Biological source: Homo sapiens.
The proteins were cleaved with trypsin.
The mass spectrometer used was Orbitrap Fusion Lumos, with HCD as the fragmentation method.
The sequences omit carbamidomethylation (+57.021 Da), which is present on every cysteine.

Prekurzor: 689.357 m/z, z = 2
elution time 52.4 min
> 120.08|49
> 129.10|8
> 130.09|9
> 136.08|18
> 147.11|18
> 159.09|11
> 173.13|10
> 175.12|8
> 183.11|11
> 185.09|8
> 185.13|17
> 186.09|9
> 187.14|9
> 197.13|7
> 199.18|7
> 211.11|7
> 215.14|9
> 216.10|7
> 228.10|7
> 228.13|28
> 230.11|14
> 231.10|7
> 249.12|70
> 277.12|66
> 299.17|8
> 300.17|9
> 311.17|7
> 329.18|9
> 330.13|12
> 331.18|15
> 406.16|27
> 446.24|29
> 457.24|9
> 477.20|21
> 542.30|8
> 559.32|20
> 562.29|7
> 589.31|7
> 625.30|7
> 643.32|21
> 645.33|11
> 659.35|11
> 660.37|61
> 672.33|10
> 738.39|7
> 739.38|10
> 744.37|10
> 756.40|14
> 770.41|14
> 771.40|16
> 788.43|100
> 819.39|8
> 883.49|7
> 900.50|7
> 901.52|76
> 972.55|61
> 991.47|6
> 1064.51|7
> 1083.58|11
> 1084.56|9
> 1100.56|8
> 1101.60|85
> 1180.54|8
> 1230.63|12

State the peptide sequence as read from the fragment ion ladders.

For precursor m/z 689.357 and charge 2+: neutral mass 1376.699 Da.

y series, reading in from the C-terminus, initial value water plus a proton (19.018):
y1 185.13: +166.11 = R(+10.01)
y2 299.17: +114.04 = N
y3 446.24: +147.07 = F
y4 559.32: +113.08 = L/I
y5 660.37: +101.05 = T
y6 788.43: +128.06 = Q
y7 901.52: +113.09 = L/I
y8 972.55: +71.03 = A
y9 1101.60: +129.05 = E
y10 1230.63: +129.03 = E
Interval from the last y ion to the full peptide (MH+): 147.08 = F

We read the b series from the N-terminus, starting from a proton (1.007):
b2 277.12: +276.11 = a gap (could be E + F, in either order)
b3 406.16: +129.04 = E
b4 477.20: +71.04 = A
b? 819.39: +342.19 = a gap (could be R + W, in either order)

Record: peptide FEEALQTIFNR(+10.01), matched; mass 1376.696 Da, calculated. These steps cannot tell L from I.

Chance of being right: 99%
Peak assignments: {"120.08": "immonium F", "185.13": "y1+", "187.14": "int TI-CO", "197.13": "int TI-H2O", "215.14": "int TI", "230.11": "int QT", "249.12": "a2+", "277.12": "b2+", "299.17": "y2+", "330.13": "int EEA", "406.16": "b3+", "446.24": "y3+", "477.20": "b4+", "542.30": "y4-NH3+", "559.32": "y4+", "660.37": "y5+", "770.41": "y6-H2O+", "771.40": "y6-NH3+", "788.43": "y6+", "819.39": "b7+", "901.52": "y7+", "972.55": "y8+", "1083.58": "y9-H2O+", "1101.60": "y9+", "1230.63": "y10+"}